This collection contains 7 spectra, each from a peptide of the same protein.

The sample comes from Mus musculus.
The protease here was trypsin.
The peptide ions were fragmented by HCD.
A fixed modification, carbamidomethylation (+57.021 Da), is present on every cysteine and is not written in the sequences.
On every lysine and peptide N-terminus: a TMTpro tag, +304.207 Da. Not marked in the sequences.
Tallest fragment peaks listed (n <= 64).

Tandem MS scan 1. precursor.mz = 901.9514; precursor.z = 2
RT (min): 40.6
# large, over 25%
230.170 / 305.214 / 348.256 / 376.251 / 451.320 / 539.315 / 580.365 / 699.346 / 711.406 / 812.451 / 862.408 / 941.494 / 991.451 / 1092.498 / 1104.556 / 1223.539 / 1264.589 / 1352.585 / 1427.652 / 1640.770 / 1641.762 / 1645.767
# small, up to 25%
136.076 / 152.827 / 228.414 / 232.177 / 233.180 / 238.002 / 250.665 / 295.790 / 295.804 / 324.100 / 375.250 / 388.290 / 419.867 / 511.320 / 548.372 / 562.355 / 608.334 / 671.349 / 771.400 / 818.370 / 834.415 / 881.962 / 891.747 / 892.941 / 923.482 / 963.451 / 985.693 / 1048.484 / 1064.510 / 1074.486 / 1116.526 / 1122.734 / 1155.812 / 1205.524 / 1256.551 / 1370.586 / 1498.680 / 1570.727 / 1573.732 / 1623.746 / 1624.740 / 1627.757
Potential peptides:
  AYCYETMEK (confident, 99%)
Peak assignments: 136.076 [Imm-Y], 305.214 [cleaved tag], 324.100 [int YC], 348.256 [a1], 376.251 [b1], 451.320 [y1], 511.320 [a2], 539.315 [b2], 562.355 [y2-H2O], 580.365 [y2], 671.349 [a3], 699.346 [b3], 711.406 [y3], 812.451 [y4], 834.415 [a4], 862.408 [b4], 892.941 [parent-H2O^2+], 923.482 [y5-H2O], 941.494 [y5], 963.451 [a5], 991.451 [b5], 1064.510 [a6], 1074.486 [b6-H2O], 1092.498 [b6], 1104.556 [y6], 1205.524 [b7-H2O], 1223.539 [b7], 1264.589 [y7], 1352.585 [b8], 1427.652 [y8]

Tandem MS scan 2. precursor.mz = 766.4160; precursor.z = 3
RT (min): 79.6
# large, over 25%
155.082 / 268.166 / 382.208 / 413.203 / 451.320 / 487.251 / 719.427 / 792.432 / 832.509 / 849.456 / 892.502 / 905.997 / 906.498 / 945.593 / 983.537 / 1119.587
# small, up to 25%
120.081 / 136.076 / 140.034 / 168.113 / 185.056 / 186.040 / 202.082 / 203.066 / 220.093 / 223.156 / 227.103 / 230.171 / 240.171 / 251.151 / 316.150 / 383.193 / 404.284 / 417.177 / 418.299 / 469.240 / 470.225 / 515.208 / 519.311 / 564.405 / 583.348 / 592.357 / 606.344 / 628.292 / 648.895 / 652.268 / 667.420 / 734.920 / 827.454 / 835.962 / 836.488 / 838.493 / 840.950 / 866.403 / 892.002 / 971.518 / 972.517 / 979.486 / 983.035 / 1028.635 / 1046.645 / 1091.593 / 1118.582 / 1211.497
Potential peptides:
  VDSILLTHIGDDNLPGINS (confident, 99%)
Peak assignments: 155.082 [int PG], 202.082 [y2-H2O], 203.066 [y2-NH3], 220.093 [y2], 223.156 [int HI-CO], 251.151 [int HI], 268.166 [int LPG], 316.150 [y3-NH3], 382.208 [int NLPG], 404.284 [b1], 469.240 [y5-H2O], 470.225 [y5-NH3], 487.251 [y5], 519.311 [b2], 583.348 [b8-H2O^2+], 592.357 [b8^2+], 606.344 [b3], 648.895 [b9^2+], 719.427 [b4], 734.920 [b11^2+], 792.432 [b12^2+], 832.509 [b5], 840.950 [b13-NH3^2+], 849.456 [b13^2+], 905.997 [b14^2+], 906.498 [b14^2+ isotope], 945.593 [b6], 983.035 [b16^2+], 983.537 [b16^2+ isotope], 1028.635 [b7-H2O], 1046.645 [b7]

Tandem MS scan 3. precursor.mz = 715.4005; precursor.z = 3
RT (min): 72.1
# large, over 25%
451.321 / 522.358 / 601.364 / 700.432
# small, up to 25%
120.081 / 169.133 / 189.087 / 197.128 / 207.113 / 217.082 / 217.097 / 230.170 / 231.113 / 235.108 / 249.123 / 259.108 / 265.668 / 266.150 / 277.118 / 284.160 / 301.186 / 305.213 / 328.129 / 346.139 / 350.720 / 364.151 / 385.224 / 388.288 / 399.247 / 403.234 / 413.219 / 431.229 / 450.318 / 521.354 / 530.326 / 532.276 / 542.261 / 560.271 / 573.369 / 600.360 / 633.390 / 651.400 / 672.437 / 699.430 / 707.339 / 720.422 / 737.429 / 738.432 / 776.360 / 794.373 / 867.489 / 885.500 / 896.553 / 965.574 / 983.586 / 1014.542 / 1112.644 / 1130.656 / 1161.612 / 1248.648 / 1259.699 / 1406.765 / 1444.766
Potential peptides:
  PQAVPVSFEFSEAK (confident, 99%)
Peak assignments: 120.081 [Imm-F], 169.133 [int VP-CO], 189.087 [int SE-CO], 197.128 [int VP], 207.113 [int SF-CO], 217.082 [int SE], 217.097 [int SF-H2O], 235.108 [int SF], 249.123 [int FE-CO], 259.108 [int FE-H2O], 266.150 [int PVS-H2O], 277.118 [int FE], 284.160 [int PVS], 305.213 [cleaved tag], 346.139 [int SFE-H2O], 364.151 [int SFE], 431.229 [int PVSF], 451.321 [y1], 522.358 [y2], 530.326 [b2], 560.271 [int PVSFE], 573.369 [a3], 601.364 [b3], 633.390 [y3-H2O], 651.400 [y3], 672.437 [a4], 700.432 [b4], 707.339 [int PVSFEF], 720.422 [y4-H2O], 738.432 [y4], 867.489 [y5-H2O], 885.500 [y5], 896.553 [b6], 965.574 [b7-H2O], 983.586 [b7], 1014.542 [y6], 1112.644 [b8-H2O], 1130.656 [b8], 1161.612 [y7], 1248.648 [y8], 1259.699 [b9], 1406.765 [b10], 1444.766 [y10]

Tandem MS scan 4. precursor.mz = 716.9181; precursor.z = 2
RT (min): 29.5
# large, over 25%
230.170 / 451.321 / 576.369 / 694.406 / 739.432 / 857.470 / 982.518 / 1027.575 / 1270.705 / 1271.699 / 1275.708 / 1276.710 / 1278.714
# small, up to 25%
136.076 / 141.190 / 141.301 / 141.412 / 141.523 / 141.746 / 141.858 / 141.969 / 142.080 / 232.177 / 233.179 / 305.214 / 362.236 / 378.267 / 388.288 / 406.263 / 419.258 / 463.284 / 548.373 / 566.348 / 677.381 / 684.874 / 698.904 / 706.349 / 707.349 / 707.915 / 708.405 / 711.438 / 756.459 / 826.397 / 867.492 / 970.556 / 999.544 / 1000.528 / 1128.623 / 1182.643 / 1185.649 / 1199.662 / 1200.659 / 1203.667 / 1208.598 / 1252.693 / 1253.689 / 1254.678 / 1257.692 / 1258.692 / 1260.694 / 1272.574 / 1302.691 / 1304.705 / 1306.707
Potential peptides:
  TGLYQDK (confident, 99%)
Peak assignments: 136.076 [Imm-Y], 305.214 [cleaved tag], 378.267 [a1], 406.263 [b1], 451.321 [y1], 463.284 [b2], 548.373 [a3], 566.348 [y2], 576.369 [b3], 677.381 [y3-NH3], 694.406 [y3], 707.915 [parent-H2O^2+], 708.405 [parent-NH3^2+], 711.438 [a4], 739.432 [b4], 857.470 [y4], 867.492 [b5], 970.556 [y5], 982.518 [b6], 1027.575 [y6]

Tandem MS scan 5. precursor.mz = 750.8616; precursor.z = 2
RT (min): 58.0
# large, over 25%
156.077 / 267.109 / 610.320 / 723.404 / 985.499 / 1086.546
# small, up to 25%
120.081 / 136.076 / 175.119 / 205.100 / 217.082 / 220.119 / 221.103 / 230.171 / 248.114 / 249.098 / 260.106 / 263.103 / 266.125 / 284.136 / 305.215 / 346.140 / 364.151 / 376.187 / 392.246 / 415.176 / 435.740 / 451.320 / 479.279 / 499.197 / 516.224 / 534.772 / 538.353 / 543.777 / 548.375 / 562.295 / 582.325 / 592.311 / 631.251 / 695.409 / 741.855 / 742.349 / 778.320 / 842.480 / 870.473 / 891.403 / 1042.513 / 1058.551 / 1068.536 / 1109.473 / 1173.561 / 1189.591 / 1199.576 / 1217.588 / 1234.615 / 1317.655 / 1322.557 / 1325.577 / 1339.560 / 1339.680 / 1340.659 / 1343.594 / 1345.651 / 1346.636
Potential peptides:
  SSMLFDTMQH (confident, 99%)
Peak assignments: 120.081 [Imm-F], 156.077 [y1], 217.082 [int DT], 260.106 [int MQ], 263.103 [int FD], 266.125 [y2-H2O], 267.109 [y2-NH3], 284.136 [y2], 305.215 [cleaved tag], 346.140 [int FDT-H2O], 364.151 [int FDT], 376.187 [int LFD], 392.246 [b1], 415.176 [y3], 479.279 [b2], 499.197 [y4-NH3], 516.224 [y4], 582.325 [a3], 592.311 [b3-H2O], 610.320 [b3], 631.251 [y5], 695.409 [a4], 723.404 [b4], 741.855 [parent-H2O^2+], 742.349 [parent-NH3^2+], 778.320 [y6], 842.480 [a5], 870.473 [b5], 891.403 [y7], 985.499 [b6], 1058.551 [a7], 1068.536 [b7-H2O], 1086.546 [b7], 1109.473 [y9], 1189.591 [a8], 1199.576 [b8-H2O], 1217.588 [b8], 1317.655 [a9], 1345.651 [b9]

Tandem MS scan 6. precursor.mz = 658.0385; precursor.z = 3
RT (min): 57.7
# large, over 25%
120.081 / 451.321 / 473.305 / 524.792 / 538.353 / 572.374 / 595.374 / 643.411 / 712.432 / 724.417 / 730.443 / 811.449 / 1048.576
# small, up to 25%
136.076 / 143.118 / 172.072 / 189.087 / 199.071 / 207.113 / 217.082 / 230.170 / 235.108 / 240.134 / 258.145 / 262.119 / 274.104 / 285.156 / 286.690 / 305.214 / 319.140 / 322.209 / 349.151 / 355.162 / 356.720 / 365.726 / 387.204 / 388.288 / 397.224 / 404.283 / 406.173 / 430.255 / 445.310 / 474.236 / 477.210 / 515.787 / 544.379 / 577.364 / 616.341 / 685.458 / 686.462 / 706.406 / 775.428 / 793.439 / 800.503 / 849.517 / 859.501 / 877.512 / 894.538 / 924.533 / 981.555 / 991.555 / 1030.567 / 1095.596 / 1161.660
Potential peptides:
  PAVASFNGLSEGSK (confident, 99%)
Peak assignments: 120.081 [Imm-F], 172.072 [int NG], 189.087 [int SE-CO], 199.071 [int SE-H2O], 207.113 [int SF-CO], 217.082 [int SE], 235.108 [int SF], 240.134 [int VAS-H2O], 258.145 [int VAS], 262.119 [int FN], 274.104 [int SEG], 285.156 [int NGL], 305.214 [cleaved tag], 319.140 [int FNG], 349.151 [int SFN], 397.224 [y5-H2O^2+], 406.173 [int SFNG], 445.310 [a2], 451.321 [y1], 473.305 [b2], 538.353 [y2], 544.379 [a3], 572.374 [b3], 577.364 [y3-H2O], 595.374 [y3], 643.411 [b4], 706.406 [y4-H2O], 712.432 [b5-H2O], 724.417 [y4], 730.443 [b5], 793.439 [y5-H2O], 811.449 [y5], 849.517 [a6], 859.501 [b6-H2O], 877.512 [b6], 924.533 [y6], 981.555 [y7], 991.555 [b7], 1030.567 [b8-H2O], 1048.576 [b8], 1095.596 [y8], 1161.660 [b9]

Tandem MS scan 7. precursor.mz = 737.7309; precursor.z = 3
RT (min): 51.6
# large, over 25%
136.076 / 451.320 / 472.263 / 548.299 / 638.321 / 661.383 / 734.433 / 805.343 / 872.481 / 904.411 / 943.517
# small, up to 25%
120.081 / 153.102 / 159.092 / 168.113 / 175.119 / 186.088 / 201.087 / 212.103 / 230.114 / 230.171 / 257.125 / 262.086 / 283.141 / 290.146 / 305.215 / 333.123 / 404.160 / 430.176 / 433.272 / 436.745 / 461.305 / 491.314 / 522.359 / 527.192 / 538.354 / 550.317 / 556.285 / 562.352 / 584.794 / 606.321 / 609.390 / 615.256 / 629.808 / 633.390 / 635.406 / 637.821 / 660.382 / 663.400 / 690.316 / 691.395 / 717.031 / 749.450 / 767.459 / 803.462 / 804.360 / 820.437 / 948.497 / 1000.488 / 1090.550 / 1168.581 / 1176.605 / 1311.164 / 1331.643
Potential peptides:
  GVTEEQYGYLGTSAK (confident, 99%)
Peak assignments: 136.076 [Imm-Y], 305.215 [cleaved tag], 451.320 [y1], 461.305 [b2], 522.359 [y2], 562.352 [b3], 609.390 [y3], 663.400 [a4], 691.395 [b4], 749.450 [y5-H2O], 767.459 [y5], 820.437 [b5], 948.497 [b6], 1168.581 [b8], 1331.643 [b9]

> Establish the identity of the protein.
Microtubule-associated protein 1B (Map1b, P14873).